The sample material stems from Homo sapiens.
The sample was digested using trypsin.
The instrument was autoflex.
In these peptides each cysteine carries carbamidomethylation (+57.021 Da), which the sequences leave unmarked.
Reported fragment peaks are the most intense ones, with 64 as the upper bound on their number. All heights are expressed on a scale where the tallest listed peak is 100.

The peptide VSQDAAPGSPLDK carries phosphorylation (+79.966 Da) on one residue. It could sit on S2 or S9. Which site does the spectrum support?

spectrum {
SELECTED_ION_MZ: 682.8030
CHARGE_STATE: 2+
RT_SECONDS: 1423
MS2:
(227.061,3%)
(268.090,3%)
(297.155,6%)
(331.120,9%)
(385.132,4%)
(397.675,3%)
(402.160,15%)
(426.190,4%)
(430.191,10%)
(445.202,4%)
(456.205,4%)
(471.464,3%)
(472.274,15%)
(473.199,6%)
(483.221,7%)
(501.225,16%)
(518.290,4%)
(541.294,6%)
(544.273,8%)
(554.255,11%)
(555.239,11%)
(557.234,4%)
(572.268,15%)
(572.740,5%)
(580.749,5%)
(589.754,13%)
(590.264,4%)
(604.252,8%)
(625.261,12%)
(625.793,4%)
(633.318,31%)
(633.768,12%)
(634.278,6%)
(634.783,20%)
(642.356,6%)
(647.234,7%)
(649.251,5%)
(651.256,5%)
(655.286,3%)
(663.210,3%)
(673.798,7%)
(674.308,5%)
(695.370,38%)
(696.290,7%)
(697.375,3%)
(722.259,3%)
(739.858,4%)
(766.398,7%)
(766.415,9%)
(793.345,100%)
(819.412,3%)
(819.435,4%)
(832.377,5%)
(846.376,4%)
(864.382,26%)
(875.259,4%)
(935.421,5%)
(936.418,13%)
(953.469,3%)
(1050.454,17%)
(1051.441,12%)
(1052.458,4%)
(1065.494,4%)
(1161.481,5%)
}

site: S9 | peptide: VSQDAAPGS(+79.97)PLDK. Modification at S9 explains y7 at 793.345, y8 at 864.382 and y10 at 1050.454; modification at S2 does not.

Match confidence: 99%
Ions assigned: y4 472.274, y6 696.290, y7 793.345, y8 864.382, y9 935.421, y10 1050.454, y11²⁺ 589.754, b4 430.191, b5 501.225, b6 572.268, y5-H3PO4 541.294, y7-H3PO4 695.370, y8-H3PO4 766.415, y8-H2O 846.376, y11-NH3 1161.481, y11-H2O²⁺ 580.749, b3-H2O 297.155, b5-H2O 483.221, b6-H2O 554.255, b6-NH3 555.239, a6 544.273, precursor-H2O²⁺ 673.798, internal-SQD 331.120, internal-SQDA 402.160